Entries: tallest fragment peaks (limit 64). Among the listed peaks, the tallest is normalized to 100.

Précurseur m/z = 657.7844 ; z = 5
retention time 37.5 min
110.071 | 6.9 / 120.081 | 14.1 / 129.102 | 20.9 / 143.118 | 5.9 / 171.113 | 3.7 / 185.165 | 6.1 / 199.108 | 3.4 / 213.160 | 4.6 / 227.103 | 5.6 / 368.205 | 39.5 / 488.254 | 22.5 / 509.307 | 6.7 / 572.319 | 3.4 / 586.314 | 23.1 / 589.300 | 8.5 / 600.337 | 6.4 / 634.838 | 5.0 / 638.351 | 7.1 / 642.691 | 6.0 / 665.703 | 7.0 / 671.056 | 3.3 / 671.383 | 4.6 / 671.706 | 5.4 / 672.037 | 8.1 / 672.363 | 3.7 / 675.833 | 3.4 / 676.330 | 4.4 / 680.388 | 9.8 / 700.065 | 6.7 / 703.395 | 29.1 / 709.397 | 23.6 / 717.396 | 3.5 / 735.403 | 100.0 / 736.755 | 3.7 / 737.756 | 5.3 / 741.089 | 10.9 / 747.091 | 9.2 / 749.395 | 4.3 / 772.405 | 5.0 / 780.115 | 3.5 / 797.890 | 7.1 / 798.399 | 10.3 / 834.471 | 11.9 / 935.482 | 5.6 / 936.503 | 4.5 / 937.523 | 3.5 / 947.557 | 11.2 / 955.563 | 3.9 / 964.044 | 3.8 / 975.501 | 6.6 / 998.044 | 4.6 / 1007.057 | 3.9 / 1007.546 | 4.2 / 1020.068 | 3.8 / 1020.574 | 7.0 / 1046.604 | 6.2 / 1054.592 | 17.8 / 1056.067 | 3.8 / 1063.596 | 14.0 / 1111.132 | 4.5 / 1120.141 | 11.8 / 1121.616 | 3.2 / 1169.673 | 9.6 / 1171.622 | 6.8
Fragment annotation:
y4: 509.307
y5 +E: 638.351
y6 +P: 735.403
y6 2+: 368.205
y7 +V: 834.471
y8 +L: 947.557
b2 +AV: 171.113
b8: 975.501
b8 2+: 488.254
b10 +PV: 1171.622
b10 2+: 586.314
b11 2+ +P: 634.838
b17 3+: 642.691
b18 2+ +I: 1020.068
b18 3+: 680.388
b19 2+ +S: 1063.596
b19 3+: 709.397
b20 2+ +I: 1120.141
b20 3+: 747.091
b21 2+ +V: 1169.673
b21 3+: 780.115
y1-H2O: 129.102
y6-H2O: 717.396
b19-H2O 2+: 1054.592
b20-H2O 2+: 1111.132
a2: 143.118
internal IV-CO: 185.165
internal PT: 199.108
internal IV: 213.160
internal PE: 227.103
internal PEFSK: 589.300
imm. F: 120.081
b18 2+ isotope: 1020.574
Call: AVNKYRQDPVPTKPLFAISIVLVPEFSKK (prob. 90%)
Modifications: none
Formula: C155H250N38O40
Theoretical neutral mass: 3283.8697 Da
Precursor error: +4.9 ppm
Cleavages seen: 13 of 28
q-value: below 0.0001
Organism: Akkermansia muciniphila
Order taken from the database: A1-V2, N3-D8, P9-V10, T12-A17, F26-K29

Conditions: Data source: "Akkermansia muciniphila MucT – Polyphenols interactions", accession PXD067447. The sample is from Akkermansia muciniphila ATCC BAA-835. The enzyme used for digestion was trypsin. The instrument in this experiment was Orbitrap Exploris 480; ions were fragmented by HCD.